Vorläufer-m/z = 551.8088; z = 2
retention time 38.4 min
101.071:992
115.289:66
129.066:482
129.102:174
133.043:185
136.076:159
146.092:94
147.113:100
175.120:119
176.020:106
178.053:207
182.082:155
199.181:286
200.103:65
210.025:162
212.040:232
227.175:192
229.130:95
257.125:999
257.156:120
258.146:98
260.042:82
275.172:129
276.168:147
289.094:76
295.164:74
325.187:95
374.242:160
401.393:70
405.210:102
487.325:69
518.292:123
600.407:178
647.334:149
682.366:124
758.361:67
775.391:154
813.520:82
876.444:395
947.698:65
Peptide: LLTQEIETR
Conf.: 99%
Modified residues: none
Formula: C47H83N13O17
Calculated monoisotopic mass: 1101.6030 Da
Matched intensity: 37%
Termini: one end was not made by the enzyme
Stretches of unproven order: none
Identified fragments:
101.071:992 immonium Q
115.289:66 unassigned
129.066:482 unassigned
129.102:174 unassigned
133.043:185 unassigned
136.076:159 unassigned
146.092:94 unassigned
147.113:100 unassigned
175.120:119 y1
176.020:106 unassigned
178.053:207 unassigned
182.082:155 unassigned
199.181:286 a2
200.103:65 unassigned
210.025:162 unassigned
212.040:232 unassigned
227.175:192 b2
229.130:95 unassigned
257.125:999 unassigned
257.156:120 unassigned
258.146:98 unassigned
260.042:82 unassigned
275.172:129 unassigned
276.168:147 y2
289.094:76 unassigned
295.164:74 unassigned
325.187:95 unassigned
374.242:160 unassigned
401.393:70 unassigned
405.210:102 y3
487.325:69 unassigned
518.292:123 y4
600.407:178 unassigned
647.334:149 y5
682.366:124 unassigned
758.361:67 y6-NH3
775.391:154 y6
813.520:82 unassigned
876.444:395 y7
947.698:65 unassigned
Likely co-fragmented peptide: AGC[Carbamidomethyl]NVLLVQK [z=2] - b2 129.07, y1 147.11, y2 275.17, y3 374.24, y4 487.33, y5 600.41, y7 813.52

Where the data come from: Protein digestion was performed with trypsin. Note that the data were acquired on Q Exactive with HCD fragmentation.